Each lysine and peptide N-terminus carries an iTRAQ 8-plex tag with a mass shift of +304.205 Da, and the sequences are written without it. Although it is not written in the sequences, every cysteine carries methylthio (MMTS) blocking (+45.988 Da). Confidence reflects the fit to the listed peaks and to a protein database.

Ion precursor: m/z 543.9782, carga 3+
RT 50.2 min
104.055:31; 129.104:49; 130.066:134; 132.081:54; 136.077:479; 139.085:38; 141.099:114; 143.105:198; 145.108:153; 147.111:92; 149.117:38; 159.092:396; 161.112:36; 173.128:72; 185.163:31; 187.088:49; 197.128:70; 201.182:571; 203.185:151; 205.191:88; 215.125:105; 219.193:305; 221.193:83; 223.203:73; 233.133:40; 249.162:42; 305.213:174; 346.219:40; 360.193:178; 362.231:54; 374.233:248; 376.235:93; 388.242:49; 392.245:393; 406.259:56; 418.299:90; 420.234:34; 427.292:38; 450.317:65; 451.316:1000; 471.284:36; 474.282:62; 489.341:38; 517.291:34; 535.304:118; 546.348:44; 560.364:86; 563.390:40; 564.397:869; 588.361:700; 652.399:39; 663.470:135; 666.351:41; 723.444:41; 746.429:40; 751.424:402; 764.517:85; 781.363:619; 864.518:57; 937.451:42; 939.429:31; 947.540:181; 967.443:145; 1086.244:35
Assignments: immonium M at 104.055, immonium W at 159.092, whole tag at 305.213, b1 at 406.259, y1 at 451.316, y5-NH3²⁺ at 474.282, b2-H2O at 517.291, b2 at 535.304, y2 at 564.397, y3 at 663.470, b3 at 666.351, b4 at 781.363, y5-NH3 at 947.540, b5 at 967.443
Suggested sequence: TEMDWVLK (prob. 99%)
Modifications: only the fixed ones | Matched intensity: 39% | Protein match: Heterogeneous nuclear ribonucleoprotein F (HNRNPF, P52597) | Protein's organism: Homo sapiens | Observed mass: 1628.913 Da | Residues the ladder does not order: none

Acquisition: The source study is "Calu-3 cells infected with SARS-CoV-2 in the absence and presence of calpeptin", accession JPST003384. The specimen is from Homo sapiens. Sample details: strain: Calu-3; material: cells. The protein sample was treated with trypsin for digestion. The mass spectrometer was TripleTOF 5600.